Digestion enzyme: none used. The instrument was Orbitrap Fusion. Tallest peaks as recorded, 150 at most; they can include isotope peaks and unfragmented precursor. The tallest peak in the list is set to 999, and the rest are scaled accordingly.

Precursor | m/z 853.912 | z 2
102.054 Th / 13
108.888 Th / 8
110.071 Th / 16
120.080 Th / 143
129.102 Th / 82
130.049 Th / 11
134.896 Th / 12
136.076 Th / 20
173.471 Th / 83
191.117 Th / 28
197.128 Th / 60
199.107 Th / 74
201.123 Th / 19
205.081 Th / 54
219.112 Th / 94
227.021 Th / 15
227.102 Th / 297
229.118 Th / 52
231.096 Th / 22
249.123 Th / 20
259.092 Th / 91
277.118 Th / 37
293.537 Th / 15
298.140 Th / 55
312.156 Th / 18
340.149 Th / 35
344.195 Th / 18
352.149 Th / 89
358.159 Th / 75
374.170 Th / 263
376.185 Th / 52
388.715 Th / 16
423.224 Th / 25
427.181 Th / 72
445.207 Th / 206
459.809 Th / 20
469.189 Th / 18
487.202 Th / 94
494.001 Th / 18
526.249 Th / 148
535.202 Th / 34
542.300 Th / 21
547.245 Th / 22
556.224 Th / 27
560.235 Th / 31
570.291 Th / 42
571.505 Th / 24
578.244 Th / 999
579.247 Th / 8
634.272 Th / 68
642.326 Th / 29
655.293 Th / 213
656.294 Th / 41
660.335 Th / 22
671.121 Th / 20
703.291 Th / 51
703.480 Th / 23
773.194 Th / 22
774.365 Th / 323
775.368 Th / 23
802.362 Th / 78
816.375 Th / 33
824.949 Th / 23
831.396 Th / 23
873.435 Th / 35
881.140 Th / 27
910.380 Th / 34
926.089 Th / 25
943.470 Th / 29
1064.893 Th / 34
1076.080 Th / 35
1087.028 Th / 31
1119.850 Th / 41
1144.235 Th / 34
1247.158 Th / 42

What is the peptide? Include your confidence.
EEVEFISVPVPEFAD, 99%

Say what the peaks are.
a1 102.054
immonium F 120.080
int FA-CO 191.117
int VP 197.128
int PE-CO 199.107
int IS 201.123
y2 205.081
int FA 219.112
int PE 227.102
int EV 229.118
a2 231.096
int EF-CO 249.123
b2 259.092
int EF 277.118
b3-H2O 340.149
y3 352.149
b3 358.159
int PEF 374.170
int VEF 376.185
int PVPE 423.224
int PEFA 445.207
b4-H2O 469.189
b4 487.202
y5-H2O 560.235
int PVPEF 570.291
y5 578.244
y5 isotope 579.247
b5 634.272
y7 774.365
y7 isotope 775.368
b7-H2O 816.375
y8 873.435